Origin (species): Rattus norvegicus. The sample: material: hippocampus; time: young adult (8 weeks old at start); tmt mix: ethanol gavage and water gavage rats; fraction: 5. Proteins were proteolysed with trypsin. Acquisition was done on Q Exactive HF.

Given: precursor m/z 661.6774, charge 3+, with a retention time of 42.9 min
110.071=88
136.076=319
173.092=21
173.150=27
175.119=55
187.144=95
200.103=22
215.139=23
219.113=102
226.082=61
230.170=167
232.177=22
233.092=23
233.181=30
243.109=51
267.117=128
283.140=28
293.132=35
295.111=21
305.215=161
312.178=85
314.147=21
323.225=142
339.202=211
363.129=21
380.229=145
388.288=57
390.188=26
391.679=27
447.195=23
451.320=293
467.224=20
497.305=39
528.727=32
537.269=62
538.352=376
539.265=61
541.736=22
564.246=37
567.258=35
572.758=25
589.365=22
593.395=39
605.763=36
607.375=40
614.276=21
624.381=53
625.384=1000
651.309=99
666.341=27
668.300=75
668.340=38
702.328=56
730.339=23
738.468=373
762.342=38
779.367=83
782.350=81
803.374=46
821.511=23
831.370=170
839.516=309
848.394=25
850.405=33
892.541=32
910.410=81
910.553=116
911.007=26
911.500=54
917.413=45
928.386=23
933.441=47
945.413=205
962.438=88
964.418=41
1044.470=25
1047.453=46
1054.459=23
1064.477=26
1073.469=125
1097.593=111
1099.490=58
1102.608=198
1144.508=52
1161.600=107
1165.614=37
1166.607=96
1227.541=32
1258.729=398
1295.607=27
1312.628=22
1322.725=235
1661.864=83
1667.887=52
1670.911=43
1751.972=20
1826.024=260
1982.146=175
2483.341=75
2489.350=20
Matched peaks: {"451.320": "y(1) +K[TMTpro]", "538.352": "y(2) +S", "625.384": "y(3) +S", "738.468": "y(4) +I", "839.516": "y(5) +T", "910.553": "y(6) +A", "702.328": "b(3) +[TMTpro]-YMC", "831.370": "b(4) +E", "945.413": "b(5) +N", "1073.469": "b(6) +Q", "1144.508": "b(7) +A", "607.375": "y(3)-H2O", "821.511": "y(5)-H2O", "892.541": "y(6)-H2O", "928.386": "b(5)-NH3", "1227.541": "b(8)-H2O", "803.374": "a(4)", "917.413": "a(5)", "314.147": "int NQA", "136.076": "immonium Y", "305.215": "tag ion"}
Peptide: [TMTpro]-YMCENQATISSK[TMTpro]
Probability correct: 99%
Other candidates: none in contention
Mods: a TMTpro tag on the N-terminus and a TMTpro tag on K12
Calculated monoisotopic mass: 1982.0098 Da
Precursor mass error: +0.3 ppm
Intensity explained: 42%
Cleavages seen: 9 of 11
Species: Rattus norvegicus
Neutral mass: 1982.010 Da
Residues the ladder does not order: Y1-C3